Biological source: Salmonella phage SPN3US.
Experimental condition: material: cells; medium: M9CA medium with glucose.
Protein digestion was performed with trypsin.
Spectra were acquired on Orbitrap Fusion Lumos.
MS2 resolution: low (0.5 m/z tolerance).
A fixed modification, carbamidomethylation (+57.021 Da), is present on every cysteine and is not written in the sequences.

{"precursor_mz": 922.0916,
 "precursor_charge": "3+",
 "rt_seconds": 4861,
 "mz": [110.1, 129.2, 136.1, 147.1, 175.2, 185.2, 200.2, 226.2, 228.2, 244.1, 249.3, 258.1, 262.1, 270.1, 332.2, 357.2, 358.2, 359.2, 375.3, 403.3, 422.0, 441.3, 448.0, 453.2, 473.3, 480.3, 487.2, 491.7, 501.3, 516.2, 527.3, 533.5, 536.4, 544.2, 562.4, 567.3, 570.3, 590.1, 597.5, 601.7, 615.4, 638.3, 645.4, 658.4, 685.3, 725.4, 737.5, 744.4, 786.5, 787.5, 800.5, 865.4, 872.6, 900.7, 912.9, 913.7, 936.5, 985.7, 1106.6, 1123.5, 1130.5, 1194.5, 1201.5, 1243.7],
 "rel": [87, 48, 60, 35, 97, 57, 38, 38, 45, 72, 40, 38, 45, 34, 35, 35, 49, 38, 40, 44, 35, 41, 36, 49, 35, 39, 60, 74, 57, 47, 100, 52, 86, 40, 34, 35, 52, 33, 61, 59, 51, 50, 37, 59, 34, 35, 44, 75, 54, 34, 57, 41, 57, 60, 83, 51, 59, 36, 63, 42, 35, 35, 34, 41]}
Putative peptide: TM(ox)SHAAQVASAMILAAAGHEDDFM(ox)TR (confidence 99%)
PTMs: oxidation on M2 and oxidation on M24
Monoisotopic mass: 2763.2415 Da
Mass error: +4.2 ppm
Share of listed intensity explained: 25%
Bond coverage: 13 of 25
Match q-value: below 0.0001
Protein's organism: Salmonella phage
Precursor neutral mass: 2763.253 Da
Order taken from the database: T1-M2, S3-H4, Q7-V8, A9-A11, M12-I13, L14-A16, G18-E20, F23-T25
Fragment assignments:
ion	m/z
Imm-H	110.1
y1+	175.2
b2+	249.3
b8++	422.0
b4+	473.3
b11++	536.4
b5+	544.2
y4+	570.3
b6+	615.4
b13++	658.4
y5+	685.3
y13++	725.4
y6+	800.5
y9+	1123.5
y10+	1194.5